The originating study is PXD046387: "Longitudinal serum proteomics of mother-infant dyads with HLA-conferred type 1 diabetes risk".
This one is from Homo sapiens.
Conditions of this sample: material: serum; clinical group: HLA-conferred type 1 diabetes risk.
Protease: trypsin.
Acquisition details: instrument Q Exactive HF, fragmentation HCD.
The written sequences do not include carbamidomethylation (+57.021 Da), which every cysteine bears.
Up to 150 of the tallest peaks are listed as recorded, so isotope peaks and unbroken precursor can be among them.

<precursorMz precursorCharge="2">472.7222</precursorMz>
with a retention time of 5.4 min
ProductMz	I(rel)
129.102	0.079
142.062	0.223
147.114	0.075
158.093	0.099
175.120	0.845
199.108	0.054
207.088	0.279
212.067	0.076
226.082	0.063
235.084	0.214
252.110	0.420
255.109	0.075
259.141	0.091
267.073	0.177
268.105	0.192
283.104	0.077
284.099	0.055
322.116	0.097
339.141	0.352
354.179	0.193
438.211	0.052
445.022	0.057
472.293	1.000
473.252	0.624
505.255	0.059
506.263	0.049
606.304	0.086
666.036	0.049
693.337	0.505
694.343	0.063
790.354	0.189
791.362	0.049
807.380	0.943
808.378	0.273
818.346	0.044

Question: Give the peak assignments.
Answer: y1 = 175.120, y4 = 505.255, y5 = 606.304, y6 = 693.337, y7 = 807.380, b2 = 252.110, b3 = 339.141, y1-NH3 = 158.093, y7-NH3 = 790.354, b2-NH3 = 235.084, b3-NH3 = 322.116, y6 iso1 = 694.343, y7-NH3 iso1 = 791.362, y7 iso1 = 808.378

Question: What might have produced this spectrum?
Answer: HNSTGCLR [firm]

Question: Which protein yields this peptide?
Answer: Clusterin (CLU, P10909), residues 290 to 297.

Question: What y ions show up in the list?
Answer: y1, y4, y5, y6 and y7.

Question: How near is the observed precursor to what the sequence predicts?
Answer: +0.5 ppm, based on a calculated m/z of 472.7220.

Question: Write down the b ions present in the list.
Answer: b2 and b3.